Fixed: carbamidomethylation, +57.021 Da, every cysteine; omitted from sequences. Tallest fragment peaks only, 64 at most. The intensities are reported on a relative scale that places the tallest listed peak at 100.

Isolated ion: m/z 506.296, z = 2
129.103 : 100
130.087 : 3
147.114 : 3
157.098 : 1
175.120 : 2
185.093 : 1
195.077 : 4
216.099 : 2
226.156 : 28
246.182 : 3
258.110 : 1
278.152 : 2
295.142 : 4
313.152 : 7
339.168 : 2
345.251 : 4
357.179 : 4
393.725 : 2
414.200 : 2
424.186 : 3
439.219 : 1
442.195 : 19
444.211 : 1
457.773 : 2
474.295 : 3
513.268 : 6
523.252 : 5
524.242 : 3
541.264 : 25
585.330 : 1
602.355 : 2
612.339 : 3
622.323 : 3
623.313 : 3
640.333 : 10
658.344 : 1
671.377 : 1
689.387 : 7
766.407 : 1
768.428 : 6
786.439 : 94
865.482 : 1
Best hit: PKPSQEVVK (near certain, 99%)
Modified residues: none; Chemical formula: C45H78N12O14; Calculated mass: 1010.5760 Da; Explained intensity: 90%; Cleavages seen: 8 of 8; Source protein: Histone-lysine N-methyltransferase SMYD1 (SMYD1, Q8NB12); Residues: 295-303; Species: Homo sapiens; Neutral mass: 1010.577 Da; Stretches of unproven order: none
Peak assignments:
129.103 → y1-H2O
786.439 → y7
226.156 → b2
541.264 → internal PSQEV
442.195 → internal PSQE
640.333 → internal PSQEVV
313.152 → internal PSQ
689.387 → y6
768.428 → y7-H2O
345.251 → y3
295.142 → internal PSQ-H2O
357.179 → internal QEV
147.114 → y1
246.182 → y2
130.087 → y1-NH3
474.295 → y4
393.725 → y7(2+)
602.355 → y5
216.099 → internal SQ
339.168 → internal QEV-H2O
457.773 → y8(2+)
444.211 → internal SQEV
157.098 → internal PS-CO
671.377 → y6-H2O
865.482 → b8
585.330 → y5-NH3
185.093 → internal PS
258.110 → internal QE
766.407 → b7

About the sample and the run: The sample material stems from Homo sapiens. Method used for fragmentation: HCD.